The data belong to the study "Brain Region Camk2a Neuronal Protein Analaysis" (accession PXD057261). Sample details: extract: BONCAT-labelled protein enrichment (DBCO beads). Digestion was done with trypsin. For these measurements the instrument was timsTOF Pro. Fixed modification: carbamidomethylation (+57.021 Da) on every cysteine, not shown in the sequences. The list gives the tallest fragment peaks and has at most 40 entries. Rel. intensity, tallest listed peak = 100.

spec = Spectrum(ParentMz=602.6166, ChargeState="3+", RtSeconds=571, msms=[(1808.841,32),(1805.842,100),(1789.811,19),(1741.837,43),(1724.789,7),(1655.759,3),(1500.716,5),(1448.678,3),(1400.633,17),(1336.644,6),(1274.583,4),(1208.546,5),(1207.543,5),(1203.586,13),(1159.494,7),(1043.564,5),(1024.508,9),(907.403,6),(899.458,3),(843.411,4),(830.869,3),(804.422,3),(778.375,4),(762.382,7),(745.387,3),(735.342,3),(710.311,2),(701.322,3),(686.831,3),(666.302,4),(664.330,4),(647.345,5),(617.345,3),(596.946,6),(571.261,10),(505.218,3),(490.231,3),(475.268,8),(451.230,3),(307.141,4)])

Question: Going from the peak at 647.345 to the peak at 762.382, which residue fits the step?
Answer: The distance between the peaks is 115.037, which fits the residue mass of aspartate (D), 115.027.

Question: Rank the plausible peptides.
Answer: RM[+15.9949]FVNNEHDLQVCK, firm

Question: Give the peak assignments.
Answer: 307.141 -> y2, 596.946 -> parent-17^3, 647.345 -> y5, 664.330 -> b5, 762.382 -> y6, 778.375 -> b6, 843.411 -> b7-64, 899.458 -> y7, 907.403 -> b7, 1159.494 -> b9, 1336.644 -> b11-64, 1400.633 -> b11, 1805.842 -> parent